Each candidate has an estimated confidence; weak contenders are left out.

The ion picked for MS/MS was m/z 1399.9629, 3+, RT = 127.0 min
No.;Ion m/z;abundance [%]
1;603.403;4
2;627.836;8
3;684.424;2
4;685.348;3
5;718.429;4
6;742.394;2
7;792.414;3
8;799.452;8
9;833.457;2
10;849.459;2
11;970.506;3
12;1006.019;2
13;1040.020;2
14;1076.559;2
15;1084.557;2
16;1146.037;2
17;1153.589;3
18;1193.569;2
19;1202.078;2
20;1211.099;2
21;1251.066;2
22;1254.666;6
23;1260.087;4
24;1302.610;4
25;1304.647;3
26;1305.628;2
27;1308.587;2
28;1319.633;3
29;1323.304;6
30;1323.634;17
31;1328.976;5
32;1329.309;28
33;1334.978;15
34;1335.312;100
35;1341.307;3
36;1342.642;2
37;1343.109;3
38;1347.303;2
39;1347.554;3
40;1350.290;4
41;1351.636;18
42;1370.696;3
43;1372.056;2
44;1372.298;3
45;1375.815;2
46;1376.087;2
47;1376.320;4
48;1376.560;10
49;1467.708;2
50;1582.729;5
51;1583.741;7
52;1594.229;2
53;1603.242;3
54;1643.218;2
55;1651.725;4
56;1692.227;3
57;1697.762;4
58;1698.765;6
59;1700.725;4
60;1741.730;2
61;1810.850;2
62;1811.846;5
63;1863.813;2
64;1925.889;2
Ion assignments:
m/z 603.403: y3 +NIK[TMT6plex]
m/z 718.429: y4 +D
m/z 833.457: y5 +D
m/z 970.506: y6 +H
m/z 1084.557: y7 +N
m/z 1254.666: y9 +GL
m/z 627.836: y9²⁺
m/z 685.348: y10²⁺ +D
m/z 792.414: y12²⁺ +TI
m/z 1251.066: y19²⁺
m/z 1308.587: y20²⁺ +D
m/z 684.424: b4
m/z 799.452: b5 +D
m/z 1076.559: b7 +NY
m/z 1304.647: b9 +NN
m/z 1467.708: b10 +Y
m/z 1582.729: b11 +D
m/z 1697.762: b12 +D
m/z 1810.850: b13 +I
m/z 1202.078: y19-H3PO4²⁺
m/z 1583.741: b11 isotope
m/z 1698.765: b12 isotope
Putative peptide: [TMT6plex]-NNIIDNYNNYDDINS[Phospho]S[Phospho]NEITIDGLNHDDNIK[TMT6plex] [moderate]; alternatively [TMT6plex]-NNIIDNYNNYDDINS[Phospho]SNEIT[Phospho]IDGLNHDDNIK[TMT6plex] [very low]; alternatively [TMT6plex]-NNIIDNYNNYDDINSS[Phospho]NEIT[Phospho]IDGLNHDDNIK[TMT6plex] [very low]
Source protein: Dual 3',5'-cyclic-AMP and -GMP phosphodiesterase beta (PDEbeta, Q8I6Z7) | Residues: 261-291

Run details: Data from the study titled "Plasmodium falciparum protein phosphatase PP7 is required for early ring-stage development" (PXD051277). The sample is from Plasmodium falciparum 3D7. Conditions of this sample: strain: 3D7 DiCre PP7-HA:loxP; material: schizonts (saponin-lysed parasite pellet); medium: RPMI 1640 with Albumax II in human erythrocytes; extract: SMOAC phosphopeptide enrichment, basic reversed-phase fractionation; tmt channels: vehicle (DMSO) vs rapamycin-induced PP7 disruption, 5 each; fraction: fraction 4. Protease used: trypsin. The mass spectrometer used was Orbitrap Eclipse, with CID as the fragmentation method.